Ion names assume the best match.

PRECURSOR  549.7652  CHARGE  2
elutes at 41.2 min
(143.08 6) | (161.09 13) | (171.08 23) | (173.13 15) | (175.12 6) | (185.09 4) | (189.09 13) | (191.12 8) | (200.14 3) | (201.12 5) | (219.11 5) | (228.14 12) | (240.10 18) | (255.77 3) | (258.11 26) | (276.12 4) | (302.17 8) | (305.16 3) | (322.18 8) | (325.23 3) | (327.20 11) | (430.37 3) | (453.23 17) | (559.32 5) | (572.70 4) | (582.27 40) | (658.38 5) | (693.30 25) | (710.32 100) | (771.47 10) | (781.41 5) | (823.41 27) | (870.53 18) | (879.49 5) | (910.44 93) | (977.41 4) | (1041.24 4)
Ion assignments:
y1: 175.12
y2: 322.18
y3: 453.23
y4: 582.27
y5: 710.32
y6: 823.41
y7: 910.44
b2: 189.09
b3: 276.12
y2-NH3: 305.16
y5-NH3: 693.30
b2-H2O: 171.08
b3-H2O: 258.11
a2: 161.09
internal SI-CO: 173.13
internal SI: 201.12
internal TSI: 302.17
Peptide call: STSIQEMFR
Confidence: secure, 99%
Runners-up: none
Modified residues: none
Precursor error: -1.5 ppm
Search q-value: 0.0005
Measured neutral mass: 1097.516 Da
Stretches of unproven order: S1-T2

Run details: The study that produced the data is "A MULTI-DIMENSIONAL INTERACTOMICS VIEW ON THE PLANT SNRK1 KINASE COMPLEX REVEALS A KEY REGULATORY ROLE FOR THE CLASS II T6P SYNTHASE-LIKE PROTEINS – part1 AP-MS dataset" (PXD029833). The specimen is from Arabidopsis thaliana. Digestion of the proteins employed trypsin.